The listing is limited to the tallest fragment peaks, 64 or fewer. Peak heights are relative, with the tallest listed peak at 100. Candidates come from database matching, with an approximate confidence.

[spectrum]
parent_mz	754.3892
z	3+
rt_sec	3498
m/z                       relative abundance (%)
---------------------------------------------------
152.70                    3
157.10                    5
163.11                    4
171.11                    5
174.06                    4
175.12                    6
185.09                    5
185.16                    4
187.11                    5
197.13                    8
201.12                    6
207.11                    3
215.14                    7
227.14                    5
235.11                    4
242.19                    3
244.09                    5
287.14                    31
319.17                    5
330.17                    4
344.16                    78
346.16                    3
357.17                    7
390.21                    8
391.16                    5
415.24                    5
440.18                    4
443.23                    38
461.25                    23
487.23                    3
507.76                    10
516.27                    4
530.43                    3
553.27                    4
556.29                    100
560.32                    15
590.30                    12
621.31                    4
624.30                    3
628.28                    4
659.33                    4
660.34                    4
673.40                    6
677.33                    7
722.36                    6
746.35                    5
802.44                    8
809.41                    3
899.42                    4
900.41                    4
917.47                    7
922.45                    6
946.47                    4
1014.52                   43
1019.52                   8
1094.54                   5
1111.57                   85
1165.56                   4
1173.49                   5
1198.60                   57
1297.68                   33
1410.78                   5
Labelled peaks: GV internal (157.10), LG internal (171.11), b1 (174.06), y1 (175.12), SP internal (185.09), VS internal (187.11), SI internal (201.12), b2 (287.14), y3 (319.17), b3 (344.16), y4 (390.21), a4 (415.24), b4 (443.23), y5 (461.25), y10++ (507.76), y11++ (556.29), y6 (560.32), b5 (590.30), b6-H2O (659.33), y7 (673.40), b6 (677.33), b7-H2O (746.35), y8 (802.44), y9 (917.47), b9-H2O (946.47), y10 (1014.52), y11-NH3 (1094.54), y11 (1111.57), y12 (1198.60), y13 (1297.68)
Likeliest peptide: [Acetyl]-MLGVFSSSIVSPPDELVAAGSR [99%]
Modifications: acetylation on the N-terminus | Matched intensity: 81% | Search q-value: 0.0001 | Observed mass: 2260.146 Da | Order taken from the database: S7-I9, G20-S21

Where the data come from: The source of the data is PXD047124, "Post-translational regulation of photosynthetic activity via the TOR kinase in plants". Sample from Nicotiana benthamiana. Experimental condition: material: leaf; treatment: biotin labelling; extract: streptavidin enrichment of biotinylated proteins. Digested with trypsin. The measurements used Q Exactive as the mass spectrometer and HCD for fragmentation.